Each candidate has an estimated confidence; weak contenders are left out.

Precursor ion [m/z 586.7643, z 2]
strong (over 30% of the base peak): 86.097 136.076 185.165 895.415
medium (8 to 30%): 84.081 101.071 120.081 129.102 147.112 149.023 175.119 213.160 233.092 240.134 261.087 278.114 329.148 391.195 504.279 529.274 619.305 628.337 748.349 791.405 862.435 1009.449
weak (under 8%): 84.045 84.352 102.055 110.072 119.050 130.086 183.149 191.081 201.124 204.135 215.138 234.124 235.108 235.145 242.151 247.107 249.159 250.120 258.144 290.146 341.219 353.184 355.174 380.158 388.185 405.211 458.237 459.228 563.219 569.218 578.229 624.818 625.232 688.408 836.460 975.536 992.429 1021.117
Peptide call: YNFEDLTDR
Confidence: 99%
Lower-ranked matches: -
Theoretical neutral mass: 1171.5146 Da
From protein: WD repeat-containing protein 26 (WDR26, Q9H7D7)
Order taken from the database: none
Fragment annotation: 84.045 (imm. E-H2O) | 86.097 (imm. L/I) | 102.055 (imm. E) | 120.081 (imm. F) | 136.076 (imm. Y) | 175.119 (y1) | 215.138 (internal LT) | 250.120 (a2) | 261.087 (b2-NH3) | 278.114 (b2) | 290.146 (y2) | 391.195 (y3) | 504.279 (y4) | 619.305 (y5) | 748.349 (y6) | 895.415 (y7) | 992.429 (y8-NH3) | 1009.449 (y8)

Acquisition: This sample is of Homo sapiens origin. The sample: run type: fraction series; strain: MHCC97H; material: cells; health: hepatocellular carcinoma; method: Q Exactive, data-dependent LC-MS/MS; fraction: fraction 22. The technique used to fragment the peptides was HCD.